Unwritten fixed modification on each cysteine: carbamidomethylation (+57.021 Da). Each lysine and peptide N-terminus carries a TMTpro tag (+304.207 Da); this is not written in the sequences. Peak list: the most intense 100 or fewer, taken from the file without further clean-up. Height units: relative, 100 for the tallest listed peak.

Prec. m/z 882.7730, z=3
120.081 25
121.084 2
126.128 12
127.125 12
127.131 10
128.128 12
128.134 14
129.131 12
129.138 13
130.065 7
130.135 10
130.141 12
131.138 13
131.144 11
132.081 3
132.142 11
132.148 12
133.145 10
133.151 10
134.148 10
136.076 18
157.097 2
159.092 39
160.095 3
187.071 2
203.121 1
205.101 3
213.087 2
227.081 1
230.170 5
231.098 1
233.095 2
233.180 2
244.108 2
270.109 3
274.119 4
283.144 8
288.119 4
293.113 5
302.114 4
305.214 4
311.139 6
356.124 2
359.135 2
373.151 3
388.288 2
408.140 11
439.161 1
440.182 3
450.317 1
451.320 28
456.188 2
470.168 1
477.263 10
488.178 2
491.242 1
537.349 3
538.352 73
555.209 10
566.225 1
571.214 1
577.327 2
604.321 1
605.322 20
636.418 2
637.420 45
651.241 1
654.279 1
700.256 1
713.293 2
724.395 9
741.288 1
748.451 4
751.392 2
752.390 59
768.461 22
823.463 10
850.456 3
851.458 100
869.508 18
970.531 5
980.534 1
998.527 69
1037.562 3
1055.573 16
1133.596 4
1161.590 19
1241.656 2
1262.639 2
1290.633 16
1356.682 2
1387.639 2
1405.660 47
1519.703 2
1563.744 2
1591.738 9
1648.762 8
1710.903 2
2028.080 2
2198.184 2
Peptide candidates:
1) GDQFVFYEDWGETMVSK - 99%
Molecular formula: C109[13C]14H178N22[15N]4O36S; Calculated mass: 2645.2969 Da; Precursor error: +0.1 ppm; Explained intensity: 94%; Bond coverage: 15 of 16; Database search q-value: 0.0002; Source protein: Acylamino-acid-releasing enzyme (Apeh, P13676); Location: 203-219; Taxon: Rattus norvegicus; Order not shown by the fragments: G1-D2
Matched peaks: [(120.081, "Imm-F"), (121.084, "Imm-F isotope"), (126.128, "reporter ion"), (127.125, "reporter ion"), (127.131, "reporter ion"), (128.128, "reporter ion"), (128.134, "reporter ion"), (129.131, "reporter ion"), (129.138, "reporter ion"), (130.135, "reporter ion"), (130.141, "reporter ion"), (131.138, "reporter ion"), (131.144, "reporter ion"), (132.142, "reporter ion"), (132.148, "reporter ion"), (133.145, "reporter ion"), (133.151, "reporter ion"), (134.148, "reporter ion"), (136.076, "Imm-Y"), (159.092, "Imm-W"), (160.095, "Imm-W isotope"), (187.071, "int. GE"), (205.101, "int. TM-CO"), (213.087, "int. ET-H2O"), (231.098, "int. ET"), (233.095, "int. TM"), (244.108, "int. WG"), (270.109, "int. GET-H2O"), (274.119, "int. DW-CO"), (283.144, "int. FY-CO"), (288.119, "int. GET"), (293.113, "int. YE"), (302.114, "int. DW"), (305.214, "intact tag"), (311.139, "int. FY"), (359.135, "int. DWG"), (373.151, "int. WGE"), (408.140, "int. YED"), (440.182, "int. FYE"), (451.320, "y1"), (477.263, "b2"), (488.178, "int. EDWG"), (538.352, "y2"), (555.209, "int. FYED"), (577.327, "a3"), (605.322, "b3"), (637.420, "y3"), (724.395, "a4"), (752.390, "b4"), (768.461, "y4"), (823.463, "a5"), (851.458, "b5"), (869.508, "y5"), (970.531, "a6"), (998.527, "b6"), (1037.562, "y7-H2O"), (1055.573, "y7"), (1133.596, "a7"), (1161.590, "b7"), (1241.656, "y8"), (1262.639, "a8"), (1290.633, "b8"), (1356.682, "y9"), (1387.639, "b9-H2O"), (1405.660, "b9"), (1563.744, "a10"), (1591.738, "b10"), (1648.762, "b11")]

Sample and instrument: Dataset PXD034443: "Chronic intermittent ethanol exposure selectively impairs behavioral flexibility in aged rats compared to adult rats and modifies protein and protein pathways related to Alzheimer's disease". Source species: Rattus norvegicus. Recorded for this sample: material: hippocampus; time: young adult (8 weeks old at start); tmt mix: ethanol gavage and water gavage rats; fraction: 22. Protease: trypsin. The mass spectrometer used for acquisition was Q Exactive HF.